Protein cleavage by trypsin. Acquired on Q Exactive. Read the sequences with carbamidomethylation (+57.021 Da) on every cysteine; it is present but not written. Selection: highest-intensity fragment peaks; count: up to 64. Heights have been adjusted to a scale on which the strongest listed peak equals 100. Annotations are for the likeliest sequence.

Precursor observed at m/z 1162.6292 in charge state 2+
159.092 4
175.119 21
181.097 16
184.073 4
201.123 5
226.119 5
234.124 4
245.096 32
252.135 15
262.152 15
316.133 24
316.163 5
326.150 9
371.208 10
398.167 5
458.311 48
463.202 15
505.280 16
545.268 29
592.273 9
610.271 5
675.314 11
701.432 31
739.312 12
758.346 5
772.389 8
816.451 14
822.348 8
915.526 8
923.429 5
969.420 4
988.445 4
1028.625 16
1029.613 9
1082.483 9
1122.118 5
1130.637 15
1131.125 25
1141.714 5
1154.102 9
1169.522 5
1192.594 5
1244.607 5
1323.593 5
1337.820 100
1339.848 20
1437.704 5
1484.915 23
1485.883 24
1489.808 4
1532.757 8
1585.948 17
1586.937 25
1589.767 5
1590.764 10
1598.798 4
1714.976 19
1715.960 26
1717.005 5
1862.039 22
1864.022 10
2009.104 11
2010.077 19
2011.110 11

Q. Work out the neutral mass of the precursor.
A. 2323.244 Da, which is the difference m/z − 1.00728 multiplied by 2.

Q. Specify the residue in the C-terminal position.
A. R (arginine).

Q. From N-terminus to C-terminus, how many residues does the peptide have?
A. The peptide is 20 residues long.

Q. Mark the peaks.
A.
- 175.119: y1
- 458.311: y4
- 701.432: y6
- 816.451: y7
- 915.526: y8
- 1028.625: y9
- 1337.820: y12
- 1585.948: y14
- 1714.976: y15
- 1862.039: y16
- 2009.104: y17
- 245.096: b2
- 316.133: b3
- 463.202: b4
- 610.271: b5
- 739.312: b6
- 181.097: b2-CH4SO
- 252.135: b3-CH4SO
- 675.314: b6-CH4SO
- 822.348: b7-H2O
- 923.429: b8-CH4SO
- 969.420: b8-H2O
- 1154.102: parent-NH3++
- 316.163: internal PAF
- 592.273: internal PAFFE

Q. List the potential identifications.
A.
1) M[+15.9949]PAFFETFPVILVDKDGIIR - 90%

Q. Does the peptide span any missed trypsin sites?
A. Yes, 1: after K15.

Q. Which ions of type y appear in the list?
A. y1, y4, y6, y7, y8, y9, y12, y14, y15, y16 and y17.